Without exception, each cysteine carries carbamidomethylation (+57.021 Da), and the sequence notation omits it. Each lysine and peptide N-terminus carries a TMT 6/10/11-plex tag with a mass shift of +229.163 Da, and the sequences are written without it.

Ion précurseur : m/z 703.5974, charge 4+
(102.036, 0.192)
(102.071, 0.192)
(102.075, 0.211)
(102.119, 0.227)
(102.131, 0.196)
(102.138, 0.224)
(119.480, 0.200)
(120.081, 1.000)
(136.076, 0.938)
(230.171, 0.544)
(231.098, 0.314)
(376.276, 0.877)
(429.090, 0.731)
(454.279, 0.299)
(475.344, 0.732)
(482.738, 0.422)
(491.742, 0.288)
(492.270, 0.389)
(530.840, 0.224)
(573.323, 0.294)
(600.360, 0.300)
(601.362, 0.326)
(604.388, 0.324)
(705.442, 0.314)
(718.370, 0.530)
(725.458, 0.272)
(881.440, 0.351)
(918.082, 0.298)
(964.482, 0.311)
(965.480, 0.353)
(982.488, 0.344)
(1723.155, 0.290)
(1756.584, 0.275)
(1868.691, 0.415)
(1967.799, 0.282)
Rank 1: DFPEYTFAIADEEDYATEVK
Reliability: good, 90%
Mods: only the fixed ones
Chemical formula: C123[13C]8H189N23[15N]2O43
Theoretical neutral mass: 2810.3580 Da
Error: +0.9 ppm
Share of listed intensity explained: 54%
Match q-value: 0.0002
Organism: Rattus norvegicus
Annotation: 376.276 is y1; 475.344 is y2; 604.388 is y3; 705.442 is y4; 492.270 is b2; 718.370 is b4; 881.440 is b5; 982.488 is b6; 964.482 is b6-18; 231.098 is int. TE; 120.081 is F immonium; 136.076 is Y immonium; 230.171 is intact tag; 965.480 is b6-18 M+1

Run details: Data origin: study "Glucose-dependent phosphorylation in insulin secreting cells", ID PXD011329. Sample from Rattus norvegicus. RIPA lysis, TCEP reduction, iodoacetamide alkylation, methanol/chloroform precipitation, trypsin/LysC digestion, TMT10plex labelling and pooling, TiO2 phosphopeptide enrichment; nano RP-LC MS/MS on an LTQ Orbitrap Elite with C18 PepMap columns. Proteins were subjected to digestion with trypsin. The instrument in this experiment was LTQ Orbitrap Elite.